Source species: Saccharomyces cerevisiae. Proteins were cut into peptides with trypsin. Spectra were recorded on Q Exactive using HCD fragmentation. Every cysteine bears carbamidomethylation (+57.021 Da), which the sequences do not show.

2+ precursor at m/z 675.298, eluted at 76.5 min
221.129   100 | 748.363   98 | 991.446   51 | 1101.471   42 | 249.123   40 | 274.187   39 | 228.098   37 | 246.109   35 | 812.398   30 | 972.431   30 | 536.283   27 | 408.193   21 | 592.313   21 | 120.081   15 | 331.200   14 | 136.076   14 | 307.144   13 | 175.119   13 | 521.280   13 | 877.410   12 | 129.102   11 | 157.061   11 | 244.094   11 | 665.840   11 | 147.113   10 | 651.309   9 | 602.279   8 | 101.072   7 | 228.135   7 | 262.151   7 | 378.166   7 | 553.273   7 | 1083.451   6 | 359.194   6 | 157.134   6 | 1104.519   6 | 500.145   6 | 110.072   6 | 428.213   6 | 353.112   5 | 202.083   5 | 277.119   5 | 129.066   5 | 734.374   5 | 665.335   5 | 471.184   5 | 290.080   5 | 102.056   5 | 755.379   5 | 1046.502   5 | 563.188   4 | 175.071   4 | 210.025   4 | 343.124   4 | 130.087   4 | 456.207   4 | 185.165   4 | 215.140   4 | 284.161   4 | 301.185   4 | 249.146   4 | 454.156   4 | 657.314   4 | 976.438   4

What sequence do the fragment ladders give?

The precursor ion at m/z 675.298 carries charge 2+, so its neutral mass is 1348.581 Da.

y series, C-terminal end first, starting from the mass of water plus a proton (19.018):
y1 147.113: +128.095 = K
y2 307.144: +160.031 = C(+57.02)
y3 408.193: +101.049 = T
y4 521.280: +113.087 = L/I
y5 592.313: +71.033 = A
y6 755.379: +163.066 = Y
y7 812.398: +57.019 = G
y8 972.431: +160.033 = C(+57.02)
y9 1101.471: +129.040 = E
Interval from the last y ion to the full peptide (MH+): 248.12 = perhaps F + T (order unknown)

Take a proton (1.007) as the start and read the b series from the N-terminus:
b2 249.123: +248.116 = perhaps F + T (order unknown)
b3 378.166: +129.043 = E

These steps get as far as [248.116 Da]ECGYALTCK, leaving the gaps open. Each L may be isoleucine.

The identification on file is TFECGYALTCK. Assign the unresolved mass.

Gap 248.116 -> TF (248.116)
Total: 1348.579 Da calculated, 1348.581 Da from the precursor.

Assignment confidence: firm
Fragment matches: immonium E at 102.056 | immonium F at 120.081 | y1-H2O at 129.102 | y1-NH3 at 130.087 | immonium Y at 136.076 | y1 at 147.113 | int LT at 215.140 | a2 at 221.129 | b2 at 249.123 | int FE at 277.119 | int EC at 290.080 | y2 at 307.144 | b3 at 378.166 | y3 at 408.193 | y4 at 521.280 | y5 at 592.313 | y6 at 755.379 | y7 at 812.398 | y8 at 972.431 | y9-H2O at 1083.451 | y9 at 1101.471